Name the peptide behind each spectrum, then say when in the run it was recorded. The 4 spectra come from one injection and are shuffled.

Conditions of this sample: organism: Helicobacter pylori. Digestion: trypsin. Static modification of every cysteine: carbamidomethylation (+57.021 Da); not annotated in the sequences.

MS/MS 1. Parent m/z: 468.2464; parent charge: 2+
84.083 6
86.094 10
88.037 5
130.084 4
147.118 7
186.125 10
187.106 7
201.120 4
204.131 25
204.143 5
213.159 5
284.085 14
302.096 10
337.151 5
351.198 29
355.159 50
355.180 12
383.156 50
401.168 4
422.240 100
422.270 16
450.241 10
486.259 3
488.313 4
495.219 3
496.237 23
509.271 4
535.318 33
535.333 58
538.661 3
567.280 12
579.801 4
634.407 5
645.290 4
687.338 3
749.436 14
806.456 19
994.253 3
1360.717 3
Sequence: EGDVIAFGK [0.99]
Peak annotations:
y4: 422.240
b4-H2O: 383.156
y5: 535.318
y3: 351.198
y2: 204.131
b5-H2O: 496.237
y8: 806.456
b3-H2O: 284.085
b6-H2O: 567.280
imm L/I: 86.094
b3: 302.096
y2-NH3: 187.106
internal VI: 213.159
y1-NH3: 130.084
b4: 401.168
Elution time: 37.9 minutes

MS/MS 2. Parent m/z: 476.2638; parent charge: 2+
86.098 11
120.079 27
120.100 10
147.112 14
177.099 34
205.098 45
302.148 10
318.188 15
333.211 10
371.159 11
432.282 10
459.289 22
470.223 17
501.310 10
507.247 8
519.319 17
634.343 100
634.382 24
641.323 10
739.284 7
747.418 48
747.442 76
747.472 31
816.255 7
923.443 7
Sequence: GFLDSVSVK [0.99]
Peak annotations:
y6: 634.343
y7: 747.418
b2: 205.098
a2: 177.099
imm F: 120.079
y5: 519.319
y1: 147.112
imm L/I: 86.098
y3: 333.211
y4: 432.282
y5-H2O: 501.310
Elution time: 46.5 minutes

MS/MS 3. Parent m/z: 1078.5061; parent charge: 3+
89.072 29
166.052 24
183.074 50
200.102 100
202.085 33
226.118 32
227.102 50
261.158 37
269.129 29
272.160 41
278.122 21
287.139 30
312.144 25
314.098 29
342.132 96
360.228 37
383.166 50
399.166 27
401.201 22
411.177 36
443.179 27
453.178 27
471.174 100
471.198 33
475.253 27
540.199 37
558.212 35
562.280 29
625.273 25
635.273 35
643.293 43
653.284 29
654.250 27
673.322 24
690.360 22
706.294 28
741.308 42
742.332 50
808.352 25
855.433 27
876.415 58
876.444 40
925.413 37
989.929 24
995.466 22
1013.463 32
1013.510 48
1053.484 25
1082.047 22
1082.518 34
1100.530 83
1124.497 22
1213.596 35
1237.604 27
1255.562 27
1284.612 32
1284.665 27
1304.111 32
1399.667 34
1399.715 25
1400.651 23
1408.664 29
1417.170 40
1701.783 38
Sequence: AQSNPEDESLAIYNSSQDALSHWKSDVNK [0.99]
Peak annotations:
internal PEDE: 471.174
b2: 200.102
y9: 1100.530
b2-NH3: 183.074
b4-H2O: 383.166
y8: 1013.510
internal SLA: 272.160
y7: 876.444
y25++: 1417.170
y2: 261.158
y3: 360.228
internal SHW: 411.177
y9-H2O: 1082.518
y23++: 1304.111
b3: 287.139
b3-H2O: 269.129
y5: 562.280
y25-NH3++: 1408.664
b12: 1255.562
y4: 475.253
y22-H2O++: 1237.604
y11: 1284.665
y12: 1399.715
b13-H2O: 1400.651
internal ESLA: 401.201
y19++: 1082.047
b11-H2O: 1124.497
Elution time: 61.3 minutes

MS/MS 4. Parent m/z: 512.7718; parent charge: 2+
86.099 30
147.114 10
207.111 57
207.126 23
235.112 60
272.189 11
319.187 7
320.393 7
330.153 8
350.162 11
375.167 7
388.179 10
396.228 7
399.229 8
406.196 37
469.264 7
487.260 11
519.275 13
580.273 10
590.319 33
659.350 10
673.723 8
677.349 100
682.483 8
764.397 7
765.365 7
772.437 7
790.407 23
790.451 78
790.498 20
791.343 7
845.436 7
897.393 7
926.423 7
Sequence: SFLSALSGDK [0.99]
Peak annotations:
y7: 677.349
b2: 235.112
a2: 207.111
y4: 406.196
y6: 590.319
imm L/I: 86.099
y5: 519.275
y4-H2O: 388.179
y7-H2O: 659.350
y1: 147.114
y9++: 469.264
y8-H2O: 772.437
Elution time: 51.3 minutes